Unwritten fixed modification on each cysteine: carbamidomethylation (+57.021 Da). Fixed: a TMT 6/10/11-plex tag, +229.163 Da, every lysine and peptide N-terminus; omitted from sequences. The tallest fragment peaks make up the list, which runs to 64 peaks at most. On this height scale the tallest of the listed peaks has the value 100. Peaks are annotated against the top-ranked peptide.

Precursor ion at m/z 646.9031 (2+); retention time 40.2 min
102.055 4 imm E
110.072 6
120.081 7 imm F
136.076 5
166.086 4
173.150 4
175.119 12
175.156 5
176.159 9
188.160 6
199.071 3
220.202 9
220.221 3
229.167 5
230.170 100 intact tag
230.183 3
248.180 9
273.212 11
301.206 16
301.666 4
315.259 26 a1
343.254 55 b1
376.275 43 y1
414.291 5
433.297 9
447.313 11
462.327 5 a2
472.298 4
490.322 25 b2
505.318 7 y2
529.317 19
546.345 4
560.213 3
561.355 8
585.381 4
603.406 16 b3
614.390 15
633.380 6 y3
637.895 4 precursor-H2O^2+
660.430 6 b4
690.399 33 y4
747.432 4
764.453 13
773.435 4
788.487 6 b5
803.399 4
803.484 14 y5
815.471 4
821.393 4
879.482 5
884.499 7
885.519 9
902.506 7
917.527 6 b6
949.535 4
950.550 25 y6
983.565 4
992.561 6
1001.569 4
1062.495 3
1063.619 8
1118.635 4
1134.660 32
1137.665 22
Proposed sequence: LFLGQEK
Probability: 99%
Chemical formula: C55[13C]8H103N11[15N]2O15
Monoisotopic mass: 1291.7906 Da
Error: +0.8 ppm
Bonds covered: 6 of 6
From protein: Alanine--tRNA ligase (alaS, A0ABX6NMT4)
Neutral mass: 1291.792 Da

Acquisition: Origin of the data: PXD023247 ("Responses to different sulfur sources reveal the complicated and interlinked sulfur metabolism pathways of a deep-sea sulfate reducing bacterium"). The sample analysed here came from Oceanidesulfovibrio marinus. Sample details: run type: fraction series; strain: CS1; material: cells. Protease: trypsin. The measurements used Q Exactive Plus as the mass spectrometer and HCD for fragmentation.